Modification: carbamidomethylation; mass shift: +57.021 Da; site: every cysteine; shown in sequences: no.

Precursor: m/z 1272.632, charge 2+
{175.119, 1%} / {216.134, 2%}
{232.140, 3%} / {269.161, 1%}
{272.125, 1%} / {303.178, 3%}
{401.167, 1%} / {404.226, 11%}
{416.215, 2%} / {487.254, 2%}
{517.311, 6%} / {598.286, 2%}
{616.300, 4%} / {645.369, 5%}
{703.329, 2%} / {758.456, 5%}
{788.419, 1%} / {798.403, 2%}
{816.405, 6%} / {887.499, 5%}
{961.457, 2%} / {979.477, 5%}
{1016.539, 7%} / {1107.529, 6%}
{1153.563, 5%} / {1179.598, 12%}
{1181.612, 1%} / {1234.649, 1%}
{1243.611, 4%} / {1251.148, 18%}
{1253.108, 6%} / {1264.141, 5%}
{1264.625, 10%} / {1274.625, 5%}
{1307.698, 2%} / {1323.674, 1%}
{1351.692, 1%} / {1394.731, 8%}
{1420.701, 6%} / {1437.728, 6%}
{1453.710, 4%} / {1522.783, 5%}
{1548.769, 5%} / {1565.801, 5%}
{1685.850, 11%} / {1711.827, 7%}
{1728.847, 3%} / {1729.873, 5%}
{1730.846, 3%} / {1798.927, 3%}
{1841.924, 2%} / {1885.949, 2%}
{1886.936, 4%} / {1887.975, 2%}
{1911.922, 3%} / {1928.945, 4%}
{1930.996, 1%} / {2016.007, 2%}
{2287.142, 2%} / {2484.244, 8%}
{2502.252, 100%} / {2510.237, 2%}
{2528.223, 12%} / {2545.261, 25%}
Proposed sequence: SKAEAESLYQSK(carb)YEELQITAGR
ID confidence: 65%
Precursor neutral mass: 2543.249 Da
Peaks accounted for: 175.119 -> y1 | 216.134 -> b2 | 232.140 -> y2 | 269.161 -> b3-H2O | 272.125 -> AEA internal | 303.178 -> y3 | 401.167 -> AEAE internal | 404.226 -> y4 | 416.215 -> b4 | 487.254 -> b5 | 517.311 -> y5 | 598.286 -> b6-H2O | 616.300 -> b6 | 645.369 -> y6 | 703.329 -> b7 | 758.456 -> y7 | 788.419 -> a8 | 798.403 -> b8-H2O | 816.405 -> b8 | 887.499 -> y8 | 961.457 -> b9-H2O | 979.477 -> b9 | 1016.539 -> y9 | 1107.529 -> b10 | 1179.598 -> y10 | 1264.141 -> precursor-NH3^2 | 1420.701 -> y12-NH3 | 1437.728 -> y12 | 1548.769 -> y13-NH3 | 1565.801 -> y13 | 1711.827 -> y14-NH3 | 1728.847 -> y14 | 1841.924 -> y15 | 1911.922 -> y16-NH3 | 1928.945 -> y16

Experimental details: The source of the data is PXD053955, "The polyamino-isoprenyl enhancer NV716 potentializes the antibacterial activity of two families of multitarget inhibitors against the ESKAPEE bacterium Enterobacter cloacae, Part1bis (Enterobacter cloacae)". Species sampled: Enterobacter cloacae. Recorded for this sample: strain: ATCC 23355; material: cell lysate; extract: streptavidin enrichment of click-labelled proteins. Protease for the digest: trypsin. Mass spectrometer: Q Exactive Plus. Note that fragments of known charge are reported as if singly charged.